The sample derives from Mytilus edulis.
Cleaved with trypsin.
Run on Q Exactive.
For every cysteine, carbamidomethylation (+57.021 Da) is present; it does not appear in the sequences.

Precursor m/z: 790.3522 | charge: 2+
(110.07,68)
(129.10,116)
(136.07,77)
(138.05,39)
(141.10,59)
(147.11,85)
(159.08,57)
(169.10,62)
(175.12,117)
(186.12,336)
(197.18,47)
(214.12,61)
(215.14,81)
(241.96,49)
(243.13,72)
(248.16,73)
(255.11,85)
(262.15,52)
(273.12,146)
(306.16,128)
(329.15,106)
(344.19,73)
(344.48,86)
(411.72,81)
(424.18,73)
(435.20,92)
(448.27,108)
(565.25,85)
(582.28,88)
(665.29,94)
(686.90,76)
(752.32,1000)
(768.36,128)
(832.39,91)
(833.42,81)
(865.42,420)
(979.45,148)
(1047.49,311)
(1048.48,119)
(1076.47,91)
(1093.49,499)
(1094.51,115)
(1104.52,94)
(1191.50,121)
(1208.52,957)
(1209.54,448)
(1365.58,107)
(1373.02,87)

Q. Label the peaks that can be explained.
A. y1 +R (175.12) | y2 +M (306.16) | y3 +E (435.20) | y5 +TE (665.29) | y6 +S (752.32) | y8 +NI (979.45) | y9 +N (1093.49) | y10 +D (1208.52) | b2 +AS (159.08) | b3 +N (273.12) | y9-NH3 (1076.47) | b3-H2O (255.11) | int. NV-CO (186.12) | int. NV (214.12) | int. NVD (329.15)

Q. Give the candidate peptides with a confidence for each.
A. ASNVDNNISTEEMR (confidence 99%)

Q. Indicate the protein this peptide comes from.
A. Resistance to inhibitors of cholinesterase protein 3 N-terminal domain-containing protein (MEDL_4343, A0A8S3Q385), residues 198 to 211; number of other genes with the same peptide: 1.

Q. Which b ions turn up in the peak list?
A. b2 and b3.